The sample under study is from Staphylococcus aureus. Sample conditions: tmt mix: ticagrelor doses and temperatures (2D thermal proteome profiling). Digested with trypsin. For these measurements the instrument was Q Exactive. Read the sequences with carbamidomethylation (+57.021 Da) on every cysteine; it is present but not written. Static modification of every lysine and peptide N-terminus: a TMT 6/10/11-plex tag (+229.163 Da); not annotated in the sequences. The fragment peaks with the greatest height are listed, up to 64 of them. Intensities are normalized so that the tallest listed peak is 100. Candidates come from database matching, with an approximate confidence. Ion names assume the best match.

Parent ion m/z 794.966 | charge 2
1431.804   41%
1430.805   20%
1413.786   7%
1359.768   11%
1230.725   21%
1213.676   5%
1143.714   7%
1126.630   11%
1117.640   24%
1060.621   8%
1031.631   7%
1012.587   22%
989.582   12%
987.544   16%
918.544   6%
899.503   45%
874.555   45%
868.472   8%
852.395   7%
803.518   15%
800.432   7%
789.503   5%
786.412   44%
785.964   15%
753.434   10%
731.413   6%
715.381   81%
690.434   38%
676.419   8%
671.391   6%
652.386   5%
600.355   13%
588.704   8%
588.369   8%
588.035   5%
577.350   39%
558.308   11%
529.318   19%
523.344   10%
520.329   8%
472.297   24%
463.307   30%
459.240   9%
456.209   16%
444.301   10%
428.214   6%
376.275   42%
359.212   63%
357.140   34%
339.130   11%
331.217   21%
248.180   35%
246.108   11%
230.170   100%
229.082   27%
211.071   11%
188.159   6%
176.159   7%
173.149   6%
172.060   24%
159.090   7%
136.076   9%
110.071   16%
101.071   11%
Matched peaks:
tag ion 230.17
a1+ 331.22
b1+ 359.21
y1+ 376.28
a2+ 444.30
y2+ 463.31
b2+ 472.30
b3+ 529.32
y3+ 577.35
b4+ 600.36
y4+ 690.43
b5+ 715.38
prec-H2O++ 785.96
b6+ 786.41
y5+ 803.52
y6+ 874.56
b7+ 899.50
y7+ 989.58
b8+ 1012.59
y8+ 1060.62
y9+ 1117.64
b9+ 1126.63
y10+ 1230.73
Match: ELGADAIINSK
How sure: 0.99
Formula: C64[13C]8H123N15[15N]2O22
Theoretical neutral mass: 1587.9238 Da
Matched intensity: 61%
Protein: Alcohol dehydrogenase (adh, Q99W07)
Protein positions: 204-214
Protein's organism: Staphylococcus aureus
Neutral mass: 1587.917 Da
Order taken from the database: none